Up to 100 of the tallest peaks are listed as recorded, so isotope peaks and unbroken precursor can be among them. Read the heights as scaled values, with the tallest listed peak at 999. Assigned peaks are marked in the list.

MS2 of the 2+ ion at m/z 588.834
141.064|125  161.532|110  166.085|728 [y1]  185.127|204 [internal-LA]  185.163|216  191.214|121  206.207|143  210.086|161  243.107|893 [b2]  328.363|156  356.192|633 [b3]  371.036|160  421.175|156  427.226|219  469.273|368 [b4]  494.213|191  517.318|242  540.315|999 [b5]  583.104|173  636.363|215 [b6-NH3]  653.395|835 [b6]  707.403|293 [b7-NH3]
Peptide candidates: {"NQLLAIASSLF": 0.99}
Mods: none
Monoisotopic mass: 1175.6550 Da
Intensity explained: 70%
Bonds covered: 6 of 10
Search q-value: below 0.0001
From protein: Propionyl-CoA carboxylase alpha chain, mitochondrial (PCCA, P05165)
Residues: 523-533
Taxon: Homo sapiens
Neutral mass: 1175.653 Da

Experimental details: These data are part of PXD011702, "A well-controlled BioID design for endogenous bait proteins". Sample from Homo sapiens. Sample conditions: strain: HCT116; material: cells; treatment: doxorubicin and biotin; dose: doxorubicin 1 µM; biotin 50 µM; time: 24 h; medium: McCoy's 5A with dialyzed FBS; extract: streptavidin enrichment of biotinylated proteins. Digestion enzyme: trypsin. The peptides were measured on Q Exactive. The software merged each recognised isotope cluster into one peak at charge 1.